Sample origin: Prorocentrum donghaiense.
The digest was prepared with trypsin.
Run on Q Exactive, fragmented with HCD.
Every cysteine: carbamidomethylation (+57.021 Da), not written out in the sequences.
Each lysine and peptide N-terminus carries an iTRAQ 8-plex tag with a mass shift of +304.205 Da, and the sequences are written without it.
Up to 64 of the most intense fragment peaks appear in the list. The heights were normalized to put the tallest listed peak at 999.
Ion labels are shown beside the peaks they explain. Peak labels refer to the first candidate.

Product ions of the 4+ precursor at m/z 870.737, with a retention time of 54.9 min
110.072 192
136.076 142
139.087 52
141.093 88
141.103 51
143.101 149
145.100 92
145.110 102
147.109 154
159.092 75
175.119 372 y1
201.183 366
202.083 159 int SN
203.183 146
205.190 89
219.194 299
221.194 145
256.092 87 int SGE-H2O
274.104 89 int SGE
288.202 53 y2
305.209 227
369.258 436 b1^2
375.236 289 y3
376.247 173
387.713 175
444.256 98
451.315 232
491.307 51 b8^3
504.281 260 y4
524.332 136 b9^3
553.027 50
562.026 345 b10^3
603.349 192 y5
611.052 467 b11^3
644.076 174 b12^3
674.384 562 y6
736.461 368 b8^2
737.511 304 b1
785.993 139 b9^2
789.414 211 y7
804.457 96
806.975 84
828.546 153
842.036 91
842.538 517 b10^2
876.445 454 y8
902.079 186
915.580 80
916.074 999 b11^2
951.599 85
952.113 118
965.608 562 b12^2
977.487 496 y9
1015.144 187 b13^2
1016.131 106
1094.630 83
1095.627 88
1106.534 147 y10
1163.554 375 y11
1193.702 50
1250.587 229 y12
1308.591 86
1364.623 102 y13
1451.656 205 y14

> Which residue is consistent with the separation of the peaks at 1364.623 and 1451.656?
The two peaks differ by 87.033; this matches serine (S), residue mass 87.032.

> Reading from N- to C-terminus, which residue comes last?
Arginine, i.e. R.

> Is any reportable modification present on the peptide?
None to report.

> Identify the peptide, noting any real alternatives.
1. KPLVRPGDVLFVVSNSGETSDAVESLR	high, 99%

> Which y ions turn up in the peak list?
y1, y2, y3, y4, y5, y6, y7, y8, y9, y10, y11, y12, y13 and y14.

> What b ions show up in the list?
b1, b8, b9, b10, b11, b12 and b13.